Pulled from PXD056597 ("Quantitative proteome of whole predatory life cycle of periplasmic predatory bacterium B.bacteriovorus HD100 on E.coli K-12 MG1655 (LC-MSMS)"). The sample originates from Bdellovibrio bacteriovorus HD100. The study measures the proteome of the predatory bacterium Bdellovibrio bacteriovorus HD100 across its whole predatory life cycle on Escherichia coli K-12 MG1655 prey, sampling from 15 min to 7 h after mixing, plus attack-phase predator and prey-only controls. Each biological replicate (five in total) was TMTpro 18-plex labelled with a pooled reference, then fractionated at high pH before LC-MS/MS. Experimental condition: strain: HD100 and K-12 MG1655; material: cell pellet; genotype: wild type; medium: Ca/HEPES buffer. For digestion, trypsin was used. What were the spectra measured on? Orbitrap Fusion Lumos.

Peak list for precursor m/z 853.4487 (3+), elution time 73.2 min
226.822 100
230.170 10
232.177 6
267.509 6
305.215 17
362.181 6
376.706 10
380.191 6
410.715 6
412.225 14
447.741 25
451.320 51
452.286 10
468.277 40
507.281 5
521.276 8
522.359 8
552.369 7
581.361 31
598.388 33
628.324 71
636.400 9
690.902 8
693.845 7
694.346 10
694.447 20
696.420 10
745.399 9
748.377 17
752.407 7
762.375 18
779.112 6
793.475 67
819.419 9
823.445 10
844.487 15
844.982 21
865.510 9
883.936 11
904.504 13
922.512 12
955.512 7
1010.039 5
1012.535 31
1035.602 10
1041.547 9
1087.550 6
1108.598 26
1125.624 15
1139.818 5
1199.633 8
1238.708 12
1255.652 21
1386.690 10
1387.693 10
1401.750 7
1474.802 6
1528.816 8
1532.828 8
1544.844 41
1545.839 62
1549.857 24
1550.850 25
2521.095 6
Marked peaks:
451.320 → y1
552.369 → y2
696.420 → y4
793.475 → y5
922.512 → y6
1035.602 → y7
452.286 → b1
752.407 → b3
376.706 → b3²⁺
823.445 → b4
412.225 → b4²⁺
447.741 → b5²⁺
1041.547 → b6
521.276 → b6²⁺
1255.652 → b8
628.324 → b8²⁺
1386.690 → b9
693.845 → b9²⁺
762.375 → b10²⁺
904.504 → y6-H2O
362.181 → internal HLE-H2O
380.191 → internal HLE
305.215 → cleaved tag
694.346 → b9²⁺ isotope
1387.693 → b9 isotope
What it could be:
1) [TMTpro]-FYHAAFVDMHLEPGSTK[TMTpro] (0.99)
Mods: a TMTpro tag on the N-terminus and a TMTpro tag on K17
Calculated monoisotopic mass: 2557.3285 Da
Precursor error: -1.6 ppm
Source protein: Transcriptional regulator (dctD, Q6MJ90)
Position in protein: 46-62
Further peaks fit a co-eluting peptide: [TMTpro]-YLLGNQDFK[TMTpro], 2+, precursor 853.49. Ions: b2 581.361, y2 598.388, b3 694.447, b5 865.510, y5 955.512, y6 1012.535, b7 1108.598, y7 1125.624, y8 1238.708